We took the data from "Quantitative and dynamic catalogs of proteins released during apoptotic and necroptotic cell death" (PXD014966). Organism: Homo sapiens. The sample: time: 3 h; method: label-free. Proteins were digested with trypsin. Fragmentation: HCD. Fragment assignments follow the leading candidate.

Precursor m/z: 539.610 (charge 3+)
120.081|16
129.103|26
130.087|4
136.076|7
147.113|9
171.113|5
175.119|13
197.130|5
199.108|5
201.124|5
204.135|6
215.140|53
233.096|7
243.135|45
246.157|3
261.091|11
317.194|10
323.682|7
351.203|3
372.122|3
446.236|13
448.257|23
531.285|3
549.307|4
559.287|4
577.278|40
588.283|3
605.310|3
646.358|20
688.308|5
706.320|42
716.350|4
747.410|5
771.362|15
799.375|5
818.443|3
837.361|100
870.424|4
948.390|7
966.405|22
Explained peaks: 147.113 is y1 +K; 204.135 is y2 +G; 351.203 is y3 +F; 448.257 is y4 +P; 549.307 is y5 +T; 646.358 is y6 +P; 323.682 is y6(2+); 747.410 is y7 +T; 818.443 is y8 +A; 870.424 is b8; 129.103 is y1-H2O; 130.087 is y1-NH3; 120.081 is imm F
Top candidate: VKDPTEEATPTPFGK
Probability correct: 99%
Other contenders: none
Modified residues: none
Share of listed intensity explained: 23%
Cleavages seen: 8 of 14
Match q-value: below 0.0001
Neutral mass: 1615.808 Da
Residues the ladder does not order: V1-E7
Probably mixed in: LEMEMEAAR, charge 2, m/z 540.25; its peaks: 175.119 is y1; 243.135 is b2; 246.157 is y2; 317.194 is y3; 446.236 is y4; 577.278 is y5; 706.320 is y6; 837.361 is y7; 966.405 is y8